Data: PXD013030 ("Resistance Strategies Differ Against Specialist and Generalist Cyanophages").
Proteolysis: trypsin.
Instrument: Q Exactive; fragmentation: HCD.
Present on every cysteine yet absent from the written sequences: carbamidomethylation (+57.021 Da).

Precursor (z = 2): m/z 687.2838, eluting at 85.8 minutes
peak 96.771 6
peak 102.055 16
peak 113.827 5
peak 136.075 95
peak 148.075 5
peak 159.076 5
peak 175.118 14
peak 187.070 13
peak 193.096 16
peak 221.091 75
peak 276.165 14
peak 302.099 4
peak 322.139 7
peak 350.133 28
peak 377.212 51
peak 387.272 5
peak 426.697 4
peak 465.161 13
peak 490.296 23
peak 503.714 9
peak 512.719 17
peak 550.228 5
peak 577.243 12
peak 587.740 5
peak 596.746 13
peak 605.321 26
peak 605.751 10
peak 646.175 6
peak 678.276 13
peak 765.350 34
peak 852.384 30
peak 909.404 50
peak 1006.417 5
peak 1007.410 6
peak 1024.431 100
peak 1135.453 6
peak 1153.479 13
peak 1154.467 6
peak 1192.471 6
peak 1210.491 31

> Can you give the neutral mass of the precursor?
That works out to 1372.553 Da: (m/z − 1.00728) × 2.

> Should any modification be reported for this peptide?
None to report.

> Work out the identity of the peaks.
102.06,E immonium
136.08,Y immonium
159.08,internal-GE-CO
175.12,y1
187.07,internal-GE
193.10,a2
221.09,b2
276.17,y2
302.10,internal-GED
322.14,a3
350.13,b3
377.21,y3
426.70,y7 2+
465.16,b4
490.30,y4
503.71,y9-H2O 2+
512.72,y9 2+
577.24,y10 2+
596.75,y11-H2O 2+
605.32,y5
605.75,y11 2+
678.28,prec-H2O 2+
765.35,y6
852.38,y7
909.40,y8
1006.42,y9-H2O
1007.41,y9-NH3
1024.43,y9
1135.45,y10-H2O
1153.48,y10
1210.49,y11

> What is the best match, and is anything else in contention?
YGEDGSCDITTR (0.99)

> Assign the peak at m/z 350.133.
m/z 350.133 is assigned as b3, that is, the first 3 residues (YGE), charge 1+.

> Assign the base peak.
That peak, m/z 1024.431, is y9: the last 9 residues (DGSCDITTR), charge 1+.

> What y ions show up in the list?
y1, y2, y3, y4, y5, y6, y7, y8, y9, y10 and y11.

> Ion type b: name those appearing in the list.
b2, b3 and b4.